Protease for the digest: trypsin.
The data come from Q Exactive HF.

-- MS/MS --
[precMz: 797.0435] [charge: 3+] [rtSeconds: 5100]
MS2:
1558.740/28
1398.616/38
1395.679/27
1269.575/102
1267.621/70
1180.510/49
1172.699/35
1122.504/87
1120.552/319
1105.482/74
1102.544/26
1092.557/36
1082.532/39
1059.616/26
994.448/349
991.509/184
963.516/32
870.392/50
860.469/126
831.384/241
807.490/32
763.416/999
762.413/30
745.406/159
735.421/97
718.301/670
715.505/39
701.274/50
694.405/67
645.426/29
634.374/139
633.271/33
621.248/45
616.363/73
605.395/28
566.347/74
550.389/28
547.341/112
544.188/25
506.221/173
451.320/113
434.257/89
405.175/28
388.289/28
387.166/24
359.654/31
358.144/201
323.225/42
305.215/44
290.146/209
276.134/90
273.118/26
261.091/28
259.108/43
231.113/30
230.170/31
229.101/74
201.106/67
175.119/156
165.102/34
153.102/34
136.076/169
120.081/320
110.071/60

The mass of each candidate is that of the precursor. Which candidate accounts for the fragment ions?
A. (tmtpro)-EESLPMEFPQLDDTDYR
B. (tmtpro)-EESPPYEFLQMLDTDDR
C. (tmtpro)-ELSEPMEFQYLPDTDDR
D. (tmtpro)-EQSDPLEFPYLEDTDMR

C; (tmtpro)-ELSEPMEFQYLPDTDDR. A count of matched b and y ions gives 11 for A, 7 for B, 22 for C and 2 for D.

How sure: very strong, 99%
Matched peaks: 120.081 (immonium F); 136.076 (immonium Y); 175.119 (y1); 201.106 (int(PM-CO)); 229.101 (int(PM)); 261.091 (int(ME)); 273.118 (y2-NH3); 276.134 (int(FQ)); 290.146 (y2); 305.215 (tag ion); 358.144 (int(EPM)); 359.654 (y6++); 387.166 (y3-H2O); 405.175 (y3); 434.257 (b1); 506.221 (y4); 544.188 (int(PDTDD)); 547.341 (b2); 616.363 (b3-H2O); 621.248 (y5); 633.271 (int(PMEFQ)); 634.374 (b3); 701.274 (y6-NH3); 718.301 (y6); 735.421 (a4); 745.406 (b4-H2O); 763.416 (b4); 831.384 (y7); 860.469 (b5); 963.516 (a6); 991.509 (b6); 994.448 (y8); 1092.557 (a7); 1102.544 (b7-H2O); 1105.482 (y9-NH3); 1120.552 (b7); 1122.504 (y9); 1267.621 (b8); 1269.575 (y10); 1395.679 (b9); 1398.616 (y11); 1558.740 (b10)